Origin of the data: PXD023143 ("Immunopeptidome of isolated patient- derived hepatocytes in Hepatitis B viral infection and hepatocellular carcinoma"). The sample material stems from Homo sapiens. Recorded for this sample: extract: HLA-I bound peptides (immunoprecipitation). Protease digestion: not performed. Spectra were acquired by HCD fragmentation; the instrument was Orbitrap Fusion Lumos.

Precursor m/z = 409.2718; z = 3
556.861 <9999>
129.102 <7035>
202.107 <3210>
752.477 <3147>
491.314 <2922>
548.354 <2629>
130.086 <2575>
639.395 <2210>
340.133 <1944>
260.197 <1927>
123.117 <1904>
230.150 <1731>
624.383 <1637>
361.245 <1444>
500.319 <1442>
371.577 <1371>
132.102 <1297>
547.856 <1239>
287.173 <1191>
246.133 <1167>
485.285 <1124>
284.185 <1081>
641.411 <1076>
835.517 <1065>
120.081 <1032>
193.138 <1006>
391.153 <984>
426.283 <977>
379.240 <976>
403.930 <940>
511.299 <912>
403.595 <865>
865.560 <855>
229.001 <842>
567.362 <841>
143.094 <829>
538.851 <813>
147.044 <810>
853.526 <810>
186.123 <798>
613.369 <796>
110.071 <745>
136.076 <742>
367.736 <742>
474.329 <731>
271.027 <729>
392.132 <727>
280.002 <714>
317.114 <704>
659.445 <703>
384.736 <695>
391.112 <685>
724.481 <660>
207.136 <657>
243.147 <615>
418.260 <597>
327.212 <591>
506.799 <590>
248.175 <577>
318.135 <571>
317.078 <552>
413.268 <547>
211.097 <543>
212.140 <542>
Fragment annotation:
556.861  y10++
752.477  b7+
639.395  PRSLGK internal
260.197  y2+
624.383  b6+
361.245  y3+
371.577  y10+++
132.102  y1+
547.856  b10++
284.185  b5++
403.930  prec-NH3+++ M+1
511.299  PRSLG internal
403.595  prec-NH3+++
865.560  b8+
567.362  b5+
538.851  b10-H2O++
367.736  b7-H2O++
474.329  y4+
659.445  y6+
724.481  a7+
ID: LPRSLGKLTKL - 99%
PTMs: none | Elemental formula: C56H104N16O14 | Calculated mass: 1224.7918 Da | Mass error: +1.4 ppm | Explained intensity: 39% | Protein's organism: Homo sapiens